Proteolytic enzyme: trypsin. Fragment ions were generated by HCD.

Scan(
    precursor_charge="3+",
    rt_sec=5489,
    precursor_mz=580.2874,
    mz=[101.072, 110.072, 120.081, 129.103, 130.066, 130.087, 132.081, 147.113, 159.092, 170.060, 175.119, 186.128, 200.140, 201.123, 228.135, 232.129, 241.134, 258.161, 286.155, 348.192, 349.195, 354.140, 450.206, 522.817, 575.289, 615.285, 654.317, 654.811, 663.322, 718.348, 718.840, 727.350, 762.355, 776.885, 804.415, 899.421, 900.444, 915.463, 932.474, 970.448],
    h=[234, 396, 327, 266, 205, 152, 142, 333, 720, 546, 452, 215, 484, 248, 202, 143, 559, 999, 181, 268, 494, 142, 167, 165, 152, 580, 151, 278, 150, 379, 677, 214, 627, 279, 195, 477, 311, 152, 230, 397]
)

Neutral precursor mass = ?
Neutral mass: 1737.840 Da; formula: (m/z − 1.00728) × 3.

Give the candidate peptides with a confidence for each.
WVQQNIAHFGGNPDR - high, 99%

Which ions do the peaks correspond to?
Q immonium 101.072; H immonium 110.072; F immonium 120.081; W immonium 159.092; y1 175.119; int. VQ-CO 200.140; int. VQ 228.135; a2 258.161; b2 286.155; y8^2 450.206; y6 615.285; y12-H2O^2 654.317; y12-NH3^2 654.811; y12^2 663.322; y13-H2O^2 718.348; y13-NH3^2 718.840; y13^2 727.350; y7 762.355; y14^2 776.885; y8 899.421; y9 970.448

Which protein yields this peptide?
Cocaine esterase (CES2, O00748), residues 207 to 221.

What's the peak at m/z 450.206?
Peak at m/z 450.206, assigned y8^2: the last 8 residues (HFGGNPDR), charge 2+.